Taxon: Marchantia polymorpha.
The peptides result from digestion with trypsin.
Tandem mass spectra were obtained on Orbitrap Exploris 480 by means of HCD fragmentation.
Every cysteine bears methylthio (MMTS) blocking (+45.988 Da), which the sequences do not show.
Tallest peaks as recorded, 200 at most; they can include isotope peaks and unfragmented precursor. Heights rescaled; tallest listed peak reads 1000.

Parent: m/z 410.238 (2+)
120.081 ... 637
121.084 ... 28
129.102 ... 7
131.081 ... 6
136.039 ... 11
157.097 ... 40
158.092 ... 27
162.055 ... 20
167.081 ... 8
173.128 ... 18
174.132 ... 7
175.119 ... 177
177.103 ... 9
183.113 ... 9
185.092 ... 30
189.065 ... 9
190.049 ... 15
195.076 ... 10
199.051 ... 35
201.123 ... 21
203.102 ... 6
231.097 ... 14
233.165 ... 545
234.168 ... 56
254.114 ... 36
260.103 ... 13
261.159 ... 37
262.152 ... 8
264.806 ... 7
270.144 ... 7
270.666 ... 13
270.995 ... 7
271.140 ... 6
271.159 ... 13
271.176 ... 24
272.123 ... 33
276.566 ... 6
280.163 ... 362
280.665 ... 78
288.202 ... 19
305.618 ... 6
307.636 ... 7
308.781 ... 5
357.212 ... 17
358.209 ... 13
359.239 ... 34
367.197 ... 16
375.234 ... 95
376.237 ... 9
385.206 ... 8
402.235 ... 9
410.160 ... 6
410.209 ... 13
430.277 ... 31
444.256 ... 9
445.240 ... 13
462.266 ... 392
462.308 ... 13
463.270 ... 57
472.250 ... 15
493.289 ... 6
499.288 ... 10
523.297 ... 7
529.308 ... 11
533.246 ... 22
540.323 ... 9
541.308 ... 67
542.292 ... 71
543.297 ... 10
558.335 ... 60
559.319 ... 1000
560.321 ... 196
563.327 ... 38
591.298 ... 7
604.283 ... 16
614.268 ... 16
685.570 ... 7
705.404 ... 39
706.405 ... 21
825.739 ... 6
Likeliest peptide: FIPSSLR
Match confidence: 0.95
Modified residues: none | Elemental formula: C38H62N10O10 | Theoretical neutral mass: 818.4650 Da | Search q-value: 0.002 | Neutral mass: 818.461 Da | Order not fixed by the main ion series: F1-I2
Assignments:
mz,ion
175.12,y1
288.20,y2
375.23,y3
462.27,y4
559.32,y5
280.16,y5²⁺
261.16,b2
358.21,b3
445.24,b4
158.09,y1-NH3
271.18,y2-NH3
444.26,y4-H2O
541.31,y5-H2O
542.29,y5-NH3
271.16,y5-H2O²⁺
233.17,a2
157.10,internal PS-CO
167.08,internal PS-H2O
173.13,internal SL-CO
183.11,internal SL-H2O
185.09,internal PS
201.12,internal SL
254.11,internal PSS-H2O
272.12,internal PSS
385.21,internal IPSS
120.08,F immonium
121.08,F immonium 13C
234.17,a2 13C
280.67,y5²⁺ 13C
376.24,y3 13C
463.27,y4 13C
543.30,y5-NH3 13C
560.32,y5 13C